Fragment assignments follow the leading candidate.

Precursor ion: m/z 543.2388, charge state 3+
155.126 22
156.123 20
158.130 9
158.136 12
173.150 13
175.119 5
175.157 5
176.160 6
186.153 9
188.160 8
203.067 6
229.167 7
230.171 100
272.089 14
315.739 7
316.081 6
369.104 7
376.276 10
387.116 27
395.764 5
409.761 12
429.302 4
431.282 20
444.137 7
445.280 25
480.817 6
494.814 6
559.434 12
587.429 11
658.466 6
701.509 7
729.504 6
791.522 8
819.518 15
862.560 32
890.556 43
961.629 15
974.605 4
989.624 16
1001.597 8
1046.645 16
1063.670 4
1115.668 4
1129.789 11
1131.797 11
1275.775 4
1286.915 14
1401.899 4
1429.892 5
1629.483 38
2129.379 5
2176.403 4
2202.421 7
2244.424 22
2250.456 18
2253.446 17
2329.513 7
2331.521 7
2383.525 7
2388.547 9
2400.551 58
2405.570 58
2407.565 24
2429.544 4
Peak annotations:
203.067  y2-H3PO4
230.171  cleaved tag
409.761  b4^2+
445.280  b5^2+
494.814  b6^2+
559.434  a1
587.429  b1
Rank 1: [TMT6plex]-K[TMT6plex]GSSAVGS[Phospho]DS[Phospho]D (0.90)
Modifications: a TMT 6/10/11-plex tag on the N-terminus, a TMT 6/10/11-plex tag on K1, phosphorylation on S8 and phosphorylation on S10
Chemical formula: C54[13C]8H106N14[15N]2O30P2
Calculated monoisotopic mass: 1626.6945 Da
Precursor error: +0.0 ppm
Share of listed intensity explained: 19%
Organism: Homo sapiens
Neutral mass: 1626.695 Da

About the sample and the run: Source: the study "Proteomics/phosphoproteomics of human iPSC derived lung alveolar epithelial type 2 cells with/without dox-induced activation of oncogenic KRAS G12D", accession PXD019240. Source species: Homo sapiens. Experimental condition: strain: iPSC line with NKX2-1 GFP and SFTPC tdTomato reporters; material: iPSC-derived alveolar epithelial type 2 cells; genotype: doxycycline-inducible KRAS G12D in AAVS1; extract: phosphopeptide enrichment; tmt mix: doxycycline vs vehicle. Proteins were cut into peptides with trypsin. Instrument of acquisition: Q Exactive HF-X. Charge deconvolution was applied to those fragments whose charge was readable.